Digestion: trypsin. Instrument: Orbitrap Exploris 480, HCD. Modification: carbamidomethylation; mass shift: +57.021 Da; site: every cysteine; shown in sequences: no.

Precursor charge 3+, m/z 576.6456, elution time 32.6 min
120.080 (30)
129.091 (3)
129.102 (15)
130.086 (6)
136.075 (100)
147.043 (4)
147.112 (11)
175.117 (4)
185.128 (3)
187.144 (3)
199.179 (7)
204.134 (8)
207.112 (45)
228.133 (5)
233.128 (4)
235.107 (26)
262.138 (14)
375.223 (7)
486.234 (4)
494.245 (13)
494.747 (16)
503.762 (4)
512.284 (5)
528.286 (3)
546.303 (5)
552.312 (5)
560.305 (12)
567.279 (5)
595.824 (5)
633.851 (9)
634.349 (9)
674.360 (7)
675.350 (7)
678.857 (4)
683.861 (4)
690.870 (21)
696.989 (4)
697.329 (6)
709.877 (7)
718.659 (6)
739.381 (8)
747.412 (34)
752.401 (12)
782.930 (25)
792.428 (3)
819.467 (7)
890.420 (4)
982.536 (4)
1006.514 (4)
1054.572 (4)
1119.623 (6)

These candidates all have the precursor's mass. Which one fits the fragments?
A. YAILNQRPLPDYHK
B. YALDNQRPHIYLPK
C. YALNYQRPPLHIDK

C - YALNYQRPPLHIDK. For the b and y ions, the match counts are 5 for A, 5 for B and 13 for C.

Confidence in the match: confident, 99%
Peaks accounted for:
129.102  y1-H2O
130.086  y1-NH3
136.075  Imm-Y
147.112  y1
185.128  int AL
207.112  a2
228.133  int LN
235.107  b2
262.138  y2
375.223  y3
494.747  b8-H2O++
503.762  b8++
512.284  y4
552.312  y9++
633.851  y10++
634.349  y10++ iso1
690.870  y11++
747.412  y12++
782.930  y13++
819.467  y7
1006.514  b8